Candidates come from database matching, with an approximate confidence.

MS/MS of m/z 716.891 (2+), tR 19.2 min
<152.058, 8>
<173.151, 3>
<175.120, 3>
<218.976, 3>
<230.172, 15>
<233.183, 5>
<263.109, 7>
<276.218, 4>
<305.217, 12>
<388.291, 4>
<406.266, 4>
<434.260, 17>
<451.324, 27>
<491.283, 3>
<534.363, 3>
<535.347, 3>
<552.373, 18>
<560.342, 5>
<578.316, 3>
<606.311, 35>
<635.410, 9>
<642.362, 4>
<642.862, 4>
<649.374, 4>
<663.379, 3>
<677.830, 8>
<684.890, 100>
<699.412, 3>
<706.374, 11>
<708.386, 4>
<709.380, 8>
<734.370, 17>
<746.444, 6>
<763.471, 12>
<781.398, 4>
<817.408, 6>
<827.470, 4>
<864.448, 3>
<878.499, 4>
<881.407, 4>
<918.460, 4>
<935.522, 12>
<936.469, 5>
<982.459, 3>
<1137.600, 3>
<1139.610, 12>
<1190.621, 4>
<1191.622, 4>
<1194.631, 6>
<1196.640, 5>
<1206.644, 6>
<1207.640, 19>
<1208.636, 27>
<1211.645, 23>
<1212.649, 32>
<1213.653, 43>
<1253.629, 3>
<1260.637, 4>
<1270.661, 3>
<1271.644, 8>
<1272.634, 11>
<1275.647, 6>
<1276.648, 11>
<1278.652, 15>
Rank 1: [TMTpro]-EGDQM[Oxidation]TK[TMTpro]
Assignment confidence: confident, 99%
Competing matches: n/a
Mods: a TMTpro tag on the N-terminus, oxidation on M5 and a TMTpro tag on K7; Elemental formula: C47[13C]14H103N11[15N]4O21S; Calculated mass: 1431.7525 Da; Backbone bonds with an ion: 6 of 6; Residues the ladder does not order: none
Marked peaks:
  305.217 tag ion
  406.266 a1
  434.260 b1
  451.324 y1
  491.283 b2
  534.363 y2-H2O
  535.347 y2-NH3
  552.373 y2
  578.316 a3
  606.311 b3
  635.410 y3-CH4SO
  684.890 precursor-CH4SO++
  699.412 y3
  706.374 a4
  734.370 b4
  763.471 y4-CH4SO
  817.408 b5-CH4SO
  827.470 y4
  878.499 y5-CH4SO
  881.407 b5
  918.460 b6-CH4SO
  935.522 y6-CH4SO
  982.459 b6

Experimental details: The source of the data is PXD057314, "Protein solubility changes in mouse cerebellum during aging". The biological source of the sample is Mus musculus. Experimental condition: run type: fraction series; material: cerebellum; fraction: 42. The digestion used trypsin. Data were collected with HCD fragmentation on Orbitrap Exploris 480.